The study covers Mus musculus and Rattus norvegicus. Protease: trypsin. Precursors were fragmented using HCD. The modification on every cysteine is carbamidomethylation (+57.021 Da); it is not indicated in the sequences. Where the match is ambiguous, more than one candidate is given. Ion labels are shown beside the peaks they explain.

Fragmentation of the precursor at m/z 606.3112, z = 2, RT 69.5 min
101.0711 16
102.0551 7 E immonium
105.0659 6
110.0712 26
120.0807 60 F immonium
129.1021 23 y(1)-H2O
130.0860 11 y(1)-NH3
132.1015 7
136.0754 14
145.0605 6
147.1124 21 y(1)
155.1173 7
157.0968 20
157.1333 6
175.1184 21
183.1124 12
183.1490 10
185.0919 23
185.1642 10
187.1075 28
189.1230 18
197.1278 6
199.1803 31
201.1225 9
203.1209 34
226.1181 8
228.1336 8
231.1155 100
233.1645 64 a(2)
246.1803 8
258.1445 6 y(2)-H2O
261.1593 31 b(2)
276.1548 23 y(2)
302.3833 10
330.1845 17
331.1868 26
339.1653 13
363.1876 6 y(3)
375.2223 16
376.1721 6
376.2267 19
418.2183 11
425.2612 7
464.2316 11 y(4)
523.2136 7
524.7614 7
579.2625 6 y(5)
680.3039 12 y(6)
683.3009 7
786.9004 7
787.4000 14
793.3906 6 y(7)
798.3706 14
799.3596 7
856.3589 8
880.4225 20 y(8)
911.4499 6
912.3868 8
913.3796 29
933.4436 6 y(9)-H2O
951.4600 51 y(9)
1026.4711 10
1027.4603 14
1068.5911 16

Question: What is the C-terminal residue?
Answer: The residue is lysine (K).

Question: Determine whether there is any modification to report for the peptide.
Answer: No, there is none to report.

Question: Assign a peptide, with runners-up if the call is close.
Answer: FLASLTDTSEK
Estimated probability: 99%

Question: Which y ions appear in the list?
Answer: y1, y2, y3, y4, y5, y6, y7, y8 and y9.

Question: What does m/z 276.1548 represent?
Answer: It is y(2) at m/z 276.1548: the last 2 residues (EK), charge 1+.

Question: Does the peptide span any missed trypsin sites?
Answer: The peptide contains none.

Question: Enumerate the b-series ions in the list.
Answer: b2.